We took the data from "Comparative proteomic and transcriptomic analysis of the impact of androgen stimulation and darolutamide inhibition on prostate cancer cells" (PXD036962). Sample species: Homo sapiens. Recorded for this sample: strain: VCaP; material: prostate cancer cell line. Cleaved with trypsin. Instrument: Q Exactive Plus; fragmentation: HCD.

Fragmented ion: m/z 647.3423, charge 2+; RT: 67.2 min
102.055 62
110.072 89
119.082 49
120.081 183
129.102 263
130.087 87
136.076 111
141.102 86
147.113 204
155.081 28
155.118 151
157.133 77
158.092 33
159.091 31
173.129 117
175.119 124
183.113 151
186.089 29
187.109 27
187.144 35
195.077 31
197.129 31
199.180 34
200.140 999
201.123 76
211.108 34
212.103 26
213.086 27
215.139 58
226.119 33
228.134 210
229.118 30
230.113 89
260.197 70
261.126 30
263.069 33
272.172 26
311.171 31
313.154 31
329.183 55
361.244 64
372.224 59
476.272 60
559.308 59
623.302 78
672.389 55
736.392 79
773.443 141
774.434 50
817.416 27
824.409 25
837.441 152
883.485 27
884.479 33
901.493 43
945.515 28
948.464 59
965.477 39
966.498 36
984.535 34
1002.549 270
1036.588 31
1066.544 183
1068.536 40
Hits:
* NITQTLM(ox)DTLK: near certain, 99%
Modified residues: oxidation on M7
Chemical formula: C54H96N14O20S
Share of listed intensity explained: 63%
Bond coverage: 9 of 10
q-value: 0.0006
Source protein: Rab3 GTPase-activating protein non-catalytic subunit (RAB3GAP2, Q9H2M9)
Position in protein: 611-621
Precursor neutral mass: 1292.670 Da
Annotated peaks:
ion	m/z
a2	200.140
y9-CH4SO	1002.549
y1-H2O	129.102
b2	228.134
y1	147.113
y9	1066.544
y7	837.441
y7-CH4SO	773.443
int TQ	230.113
y1-NH3	130.087
y6	736.392
y5	623.302
y2	260.197
y3	361.244
y4	476.272
y5-CH4SO	559.308
y8-NH3	948.464
int IT	215.139
b3	329.183
y6-CH4SO	672.389
y8-CH4SO	901.493
int IT-CO	187.144
b2-NH3	211.108
int M(ox)D	263.069
b3-H2O	311.171
int IT-H2O	197.129
int LM(ox)	261.126
int TQ-H2O	212.103